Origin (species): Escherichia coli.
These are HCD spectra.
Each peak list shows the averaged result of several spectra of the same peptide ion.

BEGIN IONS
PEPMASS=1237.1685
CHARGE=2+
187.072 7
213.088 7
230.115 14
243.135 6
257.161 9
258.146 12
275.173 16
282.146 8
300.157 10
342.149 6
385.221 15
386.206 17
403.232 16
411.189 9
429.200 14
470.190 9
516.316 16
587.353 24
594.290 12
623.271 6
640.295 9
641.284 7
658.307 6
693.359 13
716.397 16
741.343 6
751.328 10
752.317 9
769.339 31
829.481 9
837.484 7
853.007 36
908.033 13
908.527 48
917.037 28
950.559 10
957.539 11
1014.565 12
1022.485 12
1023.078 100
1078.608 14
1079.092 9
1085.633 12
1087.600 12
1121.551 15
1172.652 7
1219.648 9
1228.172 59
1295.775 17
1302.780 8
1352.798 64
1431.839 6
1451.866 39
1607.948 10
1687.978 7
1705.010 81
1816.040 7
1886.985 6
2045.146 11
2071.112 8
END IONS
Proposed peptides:
- EGIEPDQPGVVGPIKQIEALQQK, probability 99%
Chemical formula: C109H181N29O36
Calculated monoisotopic mass: 2472.3224 Da
Explained intensity: 90%
Organism: Escherichia coli
Order not fixed by the main ion series: P5-D6, G9-V10, P13-I14, Q22-K23
Interpreted peaks: 187.072 -> b2, 213.088 -> internal PD, 243.135 -> internal IE, 257.161 -> y2-H2O, 258.146 -> y2-NH3, 275.173 -> y2, 282.146 -> b3-H2O, 300.157 -> b3, 385.221 -> y3-H2O, 386.206 -> y3-NH3, 403.232 -> y3, 411.189 -> b4-H2O, 429.200 -> b4, 470.190 -> internal EPDQ, 516.316 -> y4, 587.353 -> y5, 594.290 -> internal PDQPGV, 623.271 -> b6-H2O, 641.284 -> b6, 716.397 -> y6, 741.343 -> a7, 751.328 -> b7-H2O, 752.317 -> b7-NH3, 769.339 -> b7, 829.481 -> y7, 853.007 -> y16^2+, 908.033 -> y17-H2O^2+, 908.527 -> y17-NH3^2+, 917.037 -> y17^2+, 957.539 -> y8, 1014.565 -> y19-NH3^2+, 1022.485 -> b10, 1023.078 -> y19^2+, 1079.092 -> y20-NH3^2+, 1085.633 -> y9, 1087.600 -> y20^2+, 1121.551 -> b11, 1172.652 -> y22^2+, 1228.172 -> prec-H2O^2+, 1295.775 -> y11, 1352.798 -> y12, 1451.866 -> y13, 1607.948 -> y15, 1687.978 -> y16-NH3, 1705.010 -> y16, 1816.040 -> y17-NH3, 1886.985 -> b18, 2045.146 -> y19, 2071.112 -> b20